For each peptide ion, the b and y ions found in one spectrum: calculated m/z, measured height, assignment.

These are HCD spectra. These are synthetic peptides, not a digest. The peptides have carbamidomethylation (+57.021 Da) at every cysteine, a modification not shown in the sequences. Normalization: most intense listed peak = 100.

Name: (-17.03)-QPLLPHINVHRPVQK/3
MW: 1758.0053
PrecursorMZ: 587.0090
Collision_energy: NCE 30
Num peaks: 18
147.113 5 y1
209.092 5 b2
275.171 1 y2
322.176 3 b3
382.730 1 y6²⁺
435.260 2 b4
471.293 3 y4
545.828 4 y9²⁺
614.357 10 y10²⁺
627.394 2 y5
644.867 2 b11²⁺
662.883 100 y11²⁺
719.425 5 y12²⁺
742.928 3 b13²⁺
775.968 4 y13²⁺
806.957 5 b14²⁺
977.564 5 y8
1090.648 4 y9

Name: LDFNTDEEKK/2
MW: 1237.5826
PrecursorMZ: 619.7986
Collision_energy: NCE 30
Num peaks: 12
147.113 11 y1
229.118 63 b2
376.187 14 b3
432.209 10 y7²⁺
505.743 34 y8²⁺
563.257 10 y9²⁺
591.277 6 b5
749.368 3 y6
863.411 100 y7
1010.479 72 y8
1092.484 2 b9
1125.506 47 y9

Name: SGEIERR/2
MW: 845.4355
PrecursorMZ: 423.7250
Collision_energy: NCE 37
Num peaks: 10
145.061 38 b2
175.119 100 y1
274.103 38 b3
287.177 24 y4²⁺
331.220 12 y2
351.698 6 y5²⁺
380.209 14 y6²⁺
460.263 7 y3
573.347 5 y4
672.331 6 b6

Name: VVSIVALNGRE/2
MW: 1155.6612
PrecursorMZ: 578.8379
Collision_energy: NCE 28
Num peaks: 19
148.060 3 y1
199.144 65 b2
286.176 31 b3
304.162 1 y2
361.183 10 y3
379.711 7 y7²⁺
399.260 27 b4
436.253 2 y8²⁺
475.226 28 y4
479.769 3 y9²⁺
498.329 8 b5
569.366 4 b6
588.310 40 y5
659.347 91 y6
682.450 1 b7
758.416 86 y7
871.500 14 y8
958.532 100 y9
1057.600 4 y10

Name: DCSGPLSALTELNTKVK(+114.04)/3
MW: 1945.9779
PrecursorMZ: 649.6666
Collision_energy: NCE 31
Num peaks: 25
261.156 53 y1
276.065 58 b2
360.224 29 y2
363.097 8 b3
408.751 4 y6²⁺
420.118 6 b4
488.319 29 y3
517.171 4 b5
523.796 9 y8²⁺
589.367 38 y4
630.255 14 b6
659.372 5 y11²⁺
703.410 100 y5
717.287 14 b7
764.441 27 y13²⁺
788.324 26 b8
792.951 13 y14²⁺
816.494 61 y6
836.467 21 y15²⁺
901.408 14 b9
945.536 45 y7
1046.584 70 y8
1159.668 21 y9
1230.705 13 y10
1317.737 10 y11

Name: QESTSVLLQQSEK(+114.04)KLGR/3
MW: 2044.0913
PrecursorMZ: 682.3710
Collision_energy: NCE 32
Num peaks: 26
175.119 10 y1
232.140 32 y2
258.108 31 b2
345.140 6 b3
345.224 22 y3
358.232 7 y5²⁺
422.754 3 y6²⁺
466.270 11 y7²⁺
473.319 21 y4
530.299 12 y8²⁺
594.328 29 y9²⁺
650.870 81 y10²⁺
707.412 100 y11²⁺
715.457 23 y5
745.373 3 b7
756.946 45 y12²⁺
800.462 57 y13²⁺
844.500 17 y6
850.986 19 y14²⁺
894.502 50 y15²⁺
931.532 59 y7
959.024 10 y16²⁺
1059.591 55 y8
1187.649 50 y9
1300.733 24 y10
1413.817 9 y11

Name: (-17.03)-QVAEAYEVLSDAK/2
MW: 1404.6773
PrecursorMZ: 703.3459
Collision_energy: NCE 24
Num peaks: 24
147.113 6 y1
211.108 2 b2
218.150 10 y2
282.145 32 b3
333.177 15 y3
411.187 69 b4
420.209 48 y4
462.737 4 y8²⁺
482.225 71 b5
498.256 2 y9²⁺
533.293 47 y5
562.777 7 y10²⁺
598.296 9 y11²⁺
632.361 38 y6
645.288 23 b6
761.404 71 y7
774.330 24 b7
873.399 22 b8
924.467 100 y8
986.483 6 b9
995.504 92 y9
1073.515 1 b10
1124.547 9 y10
1195.584 2 y11

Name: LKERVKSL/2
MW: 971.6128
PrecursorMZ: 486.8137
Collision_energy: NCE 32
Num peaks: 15
132.102 11 y1
219.134 38 y2
242.186 9 b2
347.229 6 y3
377.750 27 b6²⁺
421.266 40 b7²⁺
430.272 78 y7²⁺
446.297 3 y4
527.330 7 b4
602.398 12 y5
626.398 9 b5
731.441 100 y6
754.493 55 b6
841.525 7 b7
859.536 50 y7